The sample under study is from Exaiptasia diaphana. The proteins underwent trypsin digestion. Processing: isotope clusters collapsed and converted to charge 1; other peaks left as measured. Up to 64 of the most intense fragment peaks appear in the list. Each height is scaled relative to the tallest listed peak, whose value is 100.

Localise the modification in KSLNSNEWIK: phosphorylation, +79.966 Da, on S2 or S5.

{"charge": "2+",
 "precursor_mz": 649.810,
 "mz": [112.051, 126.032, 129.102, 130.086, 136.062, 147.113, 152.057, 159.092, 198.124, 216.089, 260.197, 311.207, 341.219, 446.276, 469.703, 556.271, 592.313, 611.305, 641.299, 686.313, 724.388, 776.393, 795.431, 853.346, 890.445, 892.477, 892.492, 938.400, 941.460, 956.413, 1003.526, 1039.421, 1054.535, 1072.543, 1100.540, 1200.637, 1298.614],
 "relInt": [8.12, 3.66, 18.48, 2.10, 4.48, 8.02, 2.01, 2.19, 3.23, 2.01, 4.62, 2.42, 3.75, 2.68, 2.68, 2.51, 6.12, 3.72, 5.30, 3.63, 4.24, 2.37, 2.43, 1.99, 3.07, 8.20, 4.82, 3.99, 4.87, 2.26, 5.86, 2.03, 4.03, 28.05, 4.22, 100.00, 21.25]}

The fragment evidence, y6 at 776.393 and y8 at 1003.526, agrees with S2 but not with S5. The modified residue is S2: KS(ph)LNSNEWIK.

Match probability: 0.99
Ion assignments: 129.102 is y1-H2O, 130.086 is y1-NH3, 147.113 is y1, 159.092 is immonium W, 198.124 is b2-H3PO4, 260.197 is y2, 311.207 is b3-H3PO4, 446.276 is y3, 641.299 is precursor-NH3++, 776.393 is y6, 853.346 is b7, 1003.526 is y8, 1039.421 is b8, 1054.535 is b9-H3PO4, 1072.543 is y9-H3PO4, 1298.614 is precursor